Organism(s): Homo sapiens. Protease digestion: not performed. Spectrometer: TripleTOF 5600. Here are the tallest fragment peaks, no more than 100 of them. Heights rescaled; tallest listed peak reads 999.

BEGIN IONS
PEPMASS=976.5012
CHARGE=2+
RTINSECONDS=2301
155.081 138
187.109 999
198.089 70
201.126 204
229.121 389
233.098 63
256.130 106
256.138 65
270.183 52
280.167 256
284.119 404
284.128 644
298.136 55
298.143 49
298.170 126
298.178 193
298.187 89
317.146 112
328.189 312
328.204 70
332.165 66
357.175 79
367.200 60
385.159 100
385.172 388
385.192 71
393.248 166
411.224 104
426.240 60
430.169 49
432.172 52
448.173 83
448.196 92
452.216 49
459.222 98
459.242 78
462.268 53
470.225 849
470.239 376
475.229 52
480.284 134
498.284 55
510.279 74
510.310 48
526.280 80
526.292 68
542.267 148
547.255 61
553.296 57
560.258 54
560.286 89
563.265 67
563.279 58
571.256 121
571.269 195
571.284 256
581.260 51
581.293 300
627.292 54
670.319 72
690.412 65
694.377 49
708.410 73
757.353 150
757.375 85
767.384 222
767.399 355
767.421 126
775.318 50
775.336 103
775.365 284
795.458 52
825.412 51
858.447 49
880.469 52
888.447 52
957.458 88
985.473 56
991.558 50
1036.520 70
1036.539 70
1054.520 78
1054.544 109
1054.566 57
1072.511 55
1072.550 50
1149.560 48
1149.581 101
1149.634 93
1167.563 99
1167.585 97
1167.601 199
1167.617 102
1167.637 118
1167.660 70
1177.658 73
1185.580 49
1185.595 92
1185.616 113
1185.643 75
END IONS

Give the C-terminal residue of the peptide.
Alanine, written A.

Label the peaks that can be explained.
y2: 187.109
y5: 470.225
PGE internal: 284.128
b2: 229.121
TPGE internal: 385.172
y8: 767.399
b3: 328.189
PVTPGE internal: 581.293
b7: 775.365
SPL-H2O internal: 280.167
a2: 201.126
b11-H2O: 1167.601
y6: 571.269
SPL internal: 298.178
b7-H2O: 757.353
b5-H2O: 542.267
b11: 1185.616
TQS internal: 317.146
TPG internal: 256.130
b4: 459.222
b5: 560.286
b10-H2O: 1054.520
y12: 1177.658
b6-H2O: 670.319
VMT internal: 332.165
QSPL internal: 426.240
y9: 880.469
b10: 1072.550
y5-H2O: 452.216
y3-H2O: 298.143

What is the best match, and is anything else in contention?
DIVMTQSPLSLPVTPGEPA
Est. probability: 0.99
Other possibilities: none close

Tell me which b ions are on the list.
b2, b3, b4, b5, b7, b10 and b11.

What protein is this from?
Immunoglobulin kappa variable 2D-28 (IGKV2D-28, P01615), residues 21 to 39.

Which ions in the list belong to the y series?
y2, y5, y6, y8, y9 and y12.

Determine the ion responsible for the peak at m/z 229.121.
The ion observed at m/z 229.121 is b2. It represents the first 2 residues (DI), charge 1+.